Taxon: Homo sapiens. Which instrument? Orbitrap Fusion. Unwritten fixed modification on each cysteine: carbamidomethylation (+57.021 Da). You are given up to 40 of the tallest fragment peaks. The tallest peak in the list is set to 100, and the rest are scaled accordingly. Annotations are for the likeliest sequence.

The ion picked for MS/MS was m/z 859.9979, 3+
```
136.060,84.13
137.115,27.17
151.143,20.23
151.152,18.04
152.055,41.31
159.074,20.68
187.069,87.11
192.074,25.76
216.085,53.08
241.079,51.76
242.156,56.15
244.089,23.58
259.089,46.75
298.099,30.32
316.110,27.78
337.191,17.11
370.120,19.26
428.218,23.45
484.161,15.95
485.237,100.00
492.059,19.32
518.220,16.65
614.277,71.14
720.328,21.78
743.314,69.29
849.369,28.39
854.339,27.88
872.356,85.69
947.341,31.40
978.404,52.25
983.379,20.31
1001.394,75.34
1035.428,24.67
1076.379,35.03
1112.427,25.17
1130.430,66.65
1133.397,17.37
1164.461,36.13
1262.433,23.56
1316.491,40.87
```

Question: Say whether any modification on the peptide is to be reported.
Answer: Modified: yes (a heavy SILAC label on K1, phosphorylation on S6 and a heavy SILAC label on K23).

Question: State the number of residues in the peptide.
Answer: Number of residues: 23.

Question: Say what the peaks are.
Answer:
242.156	y2
428.218	y4
485.237	y5
614.277	y6
743.314	y7
872.356	y8
1001.394	y9
1130.430	y10
1316.491	y12
337.191	b3
947.341	b8
1076.379	b9
1133.397	b10
1262.433	b11
137.115	y1-H2O
983.379	y9-H2O
1112.427	y10-H2O
720.328	b7-H3PO4
849.369	b8-H3PO4
978.404	b9-H3PO4
1035.428	b10-H3PO4
518.220	b10-H3PO4++
1164.461	b11-H3PO4
159.074	EG-CO internal
187.069	EG internal
241.079	EE-H2O internal
244.089	GEG internal
259.089	EE internal
298.099	EEG-H2O internal
316.110	EEG internal

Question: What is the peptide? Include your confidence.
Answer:
1) K[Label:13C(6)15N(2)]AEQGS[Phospho]EEEGEGEEEEEEGGESK[Label:13C(6)15N(2)] (prob. 99%)

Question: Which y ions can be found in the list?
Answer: y2, y4, y5, y6, y7, y8, y9, y10 and y12.

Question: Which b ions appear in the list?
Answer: b3, b8, b9, b10 and b11.

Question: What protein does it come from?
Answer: ATP-binding cassette sub-family F member 1 (ABCF1, Q8NE71), residues 223 to 245.